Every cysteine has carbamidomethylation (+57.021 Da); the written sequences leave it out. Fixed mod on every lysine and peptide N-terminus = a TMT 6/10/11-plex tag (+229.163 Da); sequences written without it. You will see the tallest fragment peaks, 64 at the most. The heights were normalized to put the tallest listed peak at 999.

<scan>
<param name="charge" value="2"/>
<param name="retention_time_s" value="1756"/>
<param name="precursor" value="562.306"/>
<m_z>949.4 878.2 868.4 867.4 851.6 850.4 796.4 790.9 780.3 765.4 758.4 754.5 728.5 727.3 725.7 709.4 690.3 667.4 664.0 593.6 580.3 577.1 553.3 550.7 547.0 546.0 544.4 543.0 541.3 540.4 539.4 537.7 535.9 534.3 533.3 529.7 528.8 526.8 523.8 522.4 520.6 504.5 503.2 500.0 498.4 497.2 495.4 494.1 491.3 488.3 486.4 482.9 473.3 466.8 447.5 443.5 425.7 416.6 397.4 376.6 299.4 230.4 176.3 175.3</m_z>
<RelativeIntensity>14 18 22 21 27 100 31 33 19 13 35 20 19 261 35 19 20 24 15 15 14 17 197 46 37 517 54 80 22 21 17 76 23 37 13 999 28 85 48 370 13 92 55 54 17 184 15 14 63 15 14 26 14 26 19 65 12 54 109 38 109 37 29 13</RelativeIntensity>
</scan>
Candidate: S(+79.97)PTLGIAR
How sure: high, 98%
Runners-up: none found
Theoretical neutral mass: 1122.6001 Da | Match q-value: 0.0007 | Stretches of unproven order: P2-T3, G5-R8
Interpreted peaks:
529.7  y5
553.3  p-H2O²⁺
397.4  b1
416.6  y4

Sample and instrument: Sample species: Homo sapiens. Sample conditions: strain: HEK293T; material: cells; extract: phosphopeptide enrichment (Fe-NTA); fraction: 5. Enzyme: trypsin. Fragmentation was carried out by CID, with Orbitrap Fusion Lumos as the instrument. Expect fragment mass errors of up to 0.5 m/z.